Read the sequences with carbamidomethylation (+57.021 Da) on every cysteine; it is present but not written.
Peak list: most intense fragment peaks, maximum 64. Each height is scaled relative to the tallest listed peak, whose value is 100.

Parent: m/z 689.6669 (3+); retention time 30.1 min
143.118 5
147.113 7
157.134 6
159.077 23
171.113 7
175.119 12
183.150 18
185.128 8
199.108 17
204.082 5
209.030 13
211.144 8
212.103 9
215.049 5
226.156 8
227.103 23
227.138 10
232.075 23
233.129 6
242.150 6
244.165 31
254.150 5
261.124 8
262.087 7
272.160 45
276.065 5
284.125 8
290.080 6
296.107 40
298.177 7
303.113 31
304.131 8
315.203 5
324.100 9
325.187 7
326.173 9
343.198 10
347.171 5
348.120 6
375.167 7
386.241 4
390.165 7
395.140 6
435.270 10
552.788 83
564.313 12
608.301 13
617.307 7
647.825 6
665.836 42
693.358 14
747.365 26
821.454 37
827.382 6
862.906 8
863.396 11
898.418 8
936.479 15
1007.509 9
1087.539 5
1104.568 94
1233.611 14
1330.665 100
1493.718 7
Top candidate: TGLAACYPEPADKEEFIR
Conf.: 99%
Modifications: only the fixed ones; Calculated monoisotopic mass: 2065.9779 Da; Error: +0.5 ppm; Share of listed intensity explained: 84%; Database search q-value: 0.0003; Observed mass: 2065.979 Da; Order not fixed by the main ion series: T1-G2, F16-I17
Explained peaks: [(1330.665, "y11"), (1104.568, "y9"), (552.788, "y9²⁺"), (272.160, "b3"), (665.836, "y11²⁺"), (296.107, "internal CY-CO"), (821.454, "y6"), (303.113, "internal AAC"), (244.165, "a3"), (747.365, "y12²⁺"), (227.103, "internal PE"), (159.077, "b2"), (232.075, "internal AC"), (199.108, "internal PE-CO"), (936.479, "y7"), (693.358, "y5"), (1233.611, "y10"), (608.301, "y10-H2O²⁺"), (175.119, "y1"), (564.313, "y4"), (343.198, "b4"), (435.270, "y3"), (324.100, "internal CY"), (1007.509, "y8"), (862.906, "y14²⁺"), (284.125, "internal PAD"), (898.418, "y15²⁺"), (261.124, "internal YP"), (185.128, "internal LA"), (1493.718, "y12"), (390.165, "internal YPE"), (617.307, "y10²⁺"), (325.187, "b4-H2O"), (171.113, "internal GL"), (233.129, "internal YP-CO"), (827.382, "y13²⁺"), (395.140, "internal ACY"), (157.134, "internal LA-CO"), (242.150, "internal GLA"), (254.150, "b3-H2O"), (204.082, "internal AC-CO"), (143.118, "internal GL-CO"), (315.203, "a4"), (1087.539, "y9-NH3")]

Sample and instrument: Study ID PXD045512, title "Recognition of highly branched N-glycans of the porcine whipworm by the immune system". organism=Trichuris suis. The proteins underwent trypsin digestion. These spectra were measured on Q Exactive.